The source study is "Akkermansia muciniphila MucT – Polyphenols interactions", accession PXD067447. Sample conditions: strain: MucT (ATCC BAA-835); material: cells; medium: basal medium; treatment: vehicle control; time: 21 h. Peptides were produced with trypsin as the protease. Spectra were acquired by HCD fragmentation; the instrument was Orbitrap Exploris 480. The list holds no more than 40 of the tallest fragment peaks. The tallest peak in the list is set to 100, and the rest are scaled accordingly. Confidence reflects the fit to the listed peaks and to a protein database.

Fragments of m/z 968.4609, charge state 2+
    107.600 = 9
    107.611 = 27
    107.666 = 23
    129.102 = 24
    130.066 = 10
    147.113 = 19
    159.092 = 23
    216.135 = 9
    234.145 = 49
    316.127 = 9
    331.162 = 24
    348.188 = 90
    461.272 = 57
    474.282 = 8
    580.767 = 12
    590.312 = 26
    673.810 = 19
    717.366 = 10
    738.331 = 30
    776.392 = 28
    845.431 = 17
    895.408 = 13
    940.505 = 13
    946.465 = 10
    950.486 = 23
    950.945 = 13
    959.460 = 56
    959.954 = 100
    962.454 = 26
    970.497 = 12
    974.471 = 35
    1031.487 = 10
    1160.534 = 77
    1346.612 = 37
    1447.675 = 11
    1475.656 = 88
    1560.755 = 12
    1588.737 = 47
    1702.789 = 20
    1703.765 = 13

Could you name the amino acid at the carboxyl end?
Lysine, written K.

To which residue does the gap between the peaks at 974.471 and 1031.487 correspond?
The residue mass of glycine (G) is 57.021, which matches the gap of 57.016.

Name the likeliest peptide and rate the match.
VAFRENQEGEWEINSK
How sure: firm, 99%

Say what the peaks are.
y_1-H2O = 129.10, y_1 = 147.11, imm. W = 159.09, y_2-H2O = 216.14, y_2 = 234.15, int(EW) = 316.13, y_3-NH3 = 331.16, y_3 = 348.19, y_4 = 461.27, b_4 = 474.28, b_10^2+ = 580.77, y_5 = 590.31, b_11^2+ = 673.81, b_6 = 717.37, b_12^2+ = 738.33, y_6 = 776.39, b_7 = 845.43, b_15^2+ = 895.41, parent-H2O^2+ = 959.46, parent-NH3^2+ = 959.95, y_8 = 962.45, b_8 = 974.47, b_9 = 1031.49, b_10 = 1160.53, b_11 = 1346.61, b_12 = 1475.66, b_13 = 1588.74, b_14 = 1702.79

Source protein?
Leucine--tRNA ligase (leuS, B2UM29), residues 672 to 687.

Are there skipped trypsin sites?
missed=1; after R4.